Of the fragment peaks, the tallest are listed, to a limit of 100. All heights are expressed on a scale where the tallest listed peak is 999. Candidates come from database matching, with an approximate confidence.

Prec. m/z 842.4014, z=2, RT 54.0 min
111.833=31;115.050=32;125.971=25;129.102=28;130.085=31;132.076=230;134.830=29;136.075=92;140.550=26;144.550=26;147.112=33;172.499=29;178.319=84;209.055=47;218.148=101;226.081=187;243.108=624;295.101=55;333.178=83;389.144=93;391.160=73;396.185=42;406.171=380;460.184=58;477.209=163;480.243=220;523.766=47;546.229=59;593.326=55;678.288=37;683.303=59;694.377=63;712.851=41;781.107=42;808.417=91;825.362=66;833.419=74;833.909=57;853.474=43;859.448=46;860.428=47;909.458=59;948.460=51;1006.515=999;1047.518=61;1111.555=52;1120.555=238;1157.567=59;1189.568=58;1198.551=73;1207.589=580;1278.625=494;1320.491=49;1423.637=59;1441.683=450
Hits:
- NQYASNPTNTIFDAK (confidence 99%)
Mods: none; Calculated mass: 1682.7900 Da; Precursor mass error: -1.0 ppm; Cleavages seen: 13 of 14; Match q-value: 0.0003; Stretches of unproven order: N1-Q2
Fragment ions: 147.112 = y1, 218.148 = y2, 333.178 = y3, 480.243 = y4, 593.326 = y5, 694.377 = y6, 808.417 = y7, 909.458 = y8, 1006.515 = y9, 1120.555 = y10, 1207.589 = y11, 1278.625 = y12, 1441.683 = y13, 243.108 = b2, 406.171 = b3, 477.209 = b4, 678.288 = b6, 129.102 = y1-H2O, 130.085 = y1-NH3, 1189.568 = y11-H2O, 226.081 = b2-NH3, 389.144 = b3-NH3, 460.184 = b4-NH3, 546.229 = b5-H2O, 136.075 = imm. Y

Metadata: The study's record names Yarrowia lipolytica and Rhodotorula toruloides. Sample details: strain: IFO0880; material: cells; method: label-free data-dependent acquisition, Orbitrap Fusion Lumos. Proteolytic enzyme: trypsin. Method used for fragmentation: HCD.